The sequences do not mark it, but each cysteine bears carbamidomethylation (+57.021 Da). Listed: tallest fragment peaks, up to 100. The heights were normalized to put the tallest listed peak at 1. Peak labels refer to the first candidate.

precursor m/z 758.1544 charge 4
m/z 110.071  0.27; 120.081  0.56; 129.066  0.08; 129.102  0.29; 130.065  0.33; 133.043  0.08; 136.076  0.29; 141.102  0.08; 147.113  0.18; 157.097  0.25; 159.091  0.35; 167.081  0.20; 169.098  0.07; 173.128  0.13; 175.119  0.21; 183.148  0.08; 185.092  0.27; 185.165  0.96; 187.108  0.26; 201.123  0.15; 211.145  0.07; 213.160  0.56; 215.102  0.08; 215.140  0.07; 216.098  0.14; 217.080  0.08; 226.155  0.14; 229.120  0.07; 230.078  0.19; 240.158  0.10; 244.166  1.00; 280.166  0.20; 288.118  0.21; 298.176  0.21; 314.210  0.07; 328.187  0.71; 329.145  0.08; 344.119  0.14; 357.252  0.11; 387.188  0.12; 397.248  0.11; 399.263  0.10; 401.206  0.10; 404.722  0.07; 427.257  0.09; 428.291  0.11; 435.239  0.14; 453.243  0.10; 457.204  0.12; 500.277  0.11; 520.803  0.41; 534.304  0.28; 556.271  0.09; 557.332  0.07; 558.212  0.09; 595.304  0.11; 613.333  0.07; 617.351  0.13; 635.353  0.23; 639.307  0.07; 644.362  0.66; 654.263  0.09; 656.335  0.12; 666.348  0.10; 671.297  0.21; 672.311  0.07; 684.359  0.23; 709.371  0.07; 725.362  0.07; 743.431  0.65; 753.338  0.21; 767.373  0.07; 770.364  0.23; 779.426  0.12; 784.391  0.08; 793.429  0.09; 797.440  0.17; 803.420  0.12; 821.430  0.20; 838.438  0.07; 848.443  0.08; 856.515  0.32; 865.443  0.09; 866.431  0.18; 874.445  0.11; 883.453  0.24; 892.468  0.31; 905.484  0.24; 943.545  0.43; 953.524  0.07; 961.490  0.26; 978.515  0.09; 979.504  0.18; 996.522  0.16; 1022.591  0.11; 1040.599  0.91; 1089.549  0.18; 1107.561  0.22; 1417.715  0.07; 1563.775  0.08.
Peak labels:
y1: 147.11
y2: 244.17
y3: 357.25
y4: 428.29
y5: 557.33
y6: 644.36
y7: 743.43
y8: 856.52
y9: 943.55
y10: 1040.60
y10^2+: 520.80
b2: 213.16
b3: 328.19
b4: 427.26
b7: 770.36
b8: 883.45
y1-H2O: 129.10
y2-H2O: 226.16
y10-H2O: 1022.59
b7-NH3: 753.34
b8-H2O: 865.44
b8-NH3: 866.43
a2: 185.17
a4: 399.26
internal PS-CO: 157.10
internal PS-H2O: 167.08
internal VS-H2O: 169.10
internal SI-CO: 173.13
internal IP-CO: 183.15
internal PS: 185.09
internal VS: 187.11
internal SI: 201.12
internal IP: 211.15
internal DV: 215.10
internal SQ: 216.10
internal SE: 217.08
internal LD: 229.12
internal ND: 230.08
internal IPS-H2O: 280.17
internal SEA: 288.12
internal IPS: 298.18
internal DVN: 329.15
internal NDN: 344.12
internal VSEA: 387.19
internal PSLV: 397.25
internal SEAL: 401.21
internal PSIH: 435.24
internal NDNI: 457.20
internal PSIHV: 534.30
internal PSIHVT: 635.35
imm H: 110.07
imm W: 159.09
ID: VLDVNDNIPSIHVTWASQPSLVSEALPK (99%)
PTMs: none
Formula: C136H217N35O43
Error: +0.5 ppm
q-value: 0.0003

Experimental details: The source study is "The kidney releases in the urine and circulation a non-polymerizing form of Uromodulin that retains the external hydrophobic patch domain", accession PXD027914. The sample analysed here came from Homo sapiens. Experimental condition: material: urine; method: Orbitrap Exploris 480, FAIMS 3 compensation voltages, 180 min gradient. Digestion: trypsin. Fragmentation was done with HCD.